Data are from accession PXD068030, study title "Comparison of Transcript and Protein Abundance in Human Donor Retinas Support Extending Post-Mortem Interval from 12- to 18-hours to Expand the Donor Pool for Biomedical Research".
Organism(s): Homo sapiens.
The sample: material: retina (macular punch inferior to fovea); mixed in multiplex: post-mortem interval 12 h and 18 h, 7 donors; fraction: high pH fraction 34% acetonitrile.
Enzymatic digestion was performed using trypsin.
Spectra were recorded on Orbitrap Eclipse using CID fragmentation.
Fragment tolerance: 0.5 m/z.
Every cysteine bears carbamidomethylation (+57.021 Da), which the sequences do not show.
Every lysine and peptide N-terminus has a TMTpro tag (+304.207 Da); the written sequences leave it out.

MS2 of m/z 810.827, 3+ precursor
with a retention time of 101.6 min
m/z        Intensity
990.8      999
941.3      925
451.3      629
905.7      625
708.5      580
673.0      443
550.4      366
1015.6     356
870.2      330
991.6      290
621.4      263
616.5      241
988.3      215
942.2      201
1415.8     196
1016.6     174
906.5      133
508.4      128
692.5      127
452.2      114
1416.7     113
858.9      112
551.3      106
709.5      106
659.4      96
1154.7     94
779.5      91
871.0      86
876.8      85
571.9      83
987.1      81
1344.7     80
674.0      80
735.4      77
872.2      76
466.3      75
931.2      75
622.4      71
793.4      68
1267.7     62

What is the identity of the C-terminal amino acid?
Lysine [K].

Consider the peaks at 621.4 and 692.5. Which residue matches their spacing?
Gap: 71.1 | Match: alanine (A) | Residue mass: 71.0

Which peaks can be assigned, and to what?
451.3 = y1, 550.4 = y2, 621.4 = y3, 692.5 = y4, 1015.6 = y7, 508.4 = y7²⁺, 735.4 = b4, 466.3 = b6²⁺, 616.5 = b10²⁺, 1344.7 = b11, 673.0 = b11²⁺, 1415.8 = b12, 708.5 = b12²⁺, 870.2 = b15²⁺, 905.7 = b16²⁺, 941.3 = b17²⁺, 990.8 = b18²⁺, 571.9 = b9-H2O²⁺, 452.2 = y1 M+1, 551.3 = y2 M+1, 1016.6 = y7 M+1, 1416.7 = b12 M+1

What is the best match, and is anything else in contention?
EMGLPVGTAAIAPIIAAVK
Est. probability: 0.99

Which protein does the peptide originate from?
Zinc phosphodiesterase ELAC protein 2 (ELAC2, Q9BQ52), residues 261 to 279.

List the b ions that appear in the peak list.
b4, b6, b10, b11, b12, b15, b16, b17 and b18.

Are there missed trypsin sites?
No, none.